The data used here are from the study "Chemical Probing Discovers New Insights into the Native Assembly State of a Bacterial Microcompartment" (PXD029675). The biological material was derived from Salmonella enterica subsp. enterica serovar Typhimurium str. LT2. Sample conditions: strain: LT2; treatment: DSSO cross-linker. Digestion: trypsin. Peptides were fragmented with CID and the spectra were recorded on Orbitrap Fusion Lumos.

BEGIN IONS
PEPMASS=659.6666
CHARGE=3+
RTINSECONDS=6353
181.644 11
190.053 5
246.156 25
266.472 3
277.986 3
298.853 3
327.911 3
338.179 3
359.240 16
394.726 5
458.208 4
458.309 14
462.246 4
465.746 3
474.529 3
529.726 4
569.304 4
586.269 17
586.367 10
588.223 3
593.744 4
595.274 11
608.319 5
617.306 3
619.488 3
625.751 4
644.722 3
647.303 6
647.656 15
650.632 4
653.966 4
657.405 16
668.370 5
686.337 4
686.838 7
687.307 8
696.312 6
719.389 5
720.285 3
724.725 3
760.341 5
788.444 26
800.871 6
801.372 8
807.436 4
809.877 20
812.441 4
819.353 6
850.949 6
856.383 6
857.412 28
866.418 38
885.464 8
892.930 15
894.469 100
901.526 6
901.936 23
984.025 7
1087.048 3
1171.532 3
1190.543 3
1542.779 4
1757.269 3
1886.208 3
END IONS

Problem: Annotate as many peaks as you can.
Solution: y2 (246.156), y3 (359.240), y4 (458.309), y5 (586.367), y6 (657.405), y7 (788.444), y7^2 (394.726), y8 (901.526), y14^2 (807.436), y15^2 (850.949), y16^2 (894.469), b1 (190.053), b6 (720.285), b7 (819.353), y16-18^2 (885.464), b10-18 (1171.532)

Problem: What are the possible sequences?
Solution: [Acetyl]-M[Oxidation]SSNELVEQIMAQVIAR (high, 99%)

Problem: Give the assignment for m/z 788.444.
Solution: The ion at m/z 788.444 is y7, corresponding to the last 7 residues (MAQVIAR), charge 1+.

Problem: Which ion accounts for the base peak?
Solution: The m/z 894.469 peak is y16^2, meaning the last 16 residues (SSNELVEQIMAQVIAR), charge 2+.

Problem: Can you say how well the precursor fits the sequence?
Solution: Compared with the calculated m/z (659.6642), the error amounts to +3.7 ppm.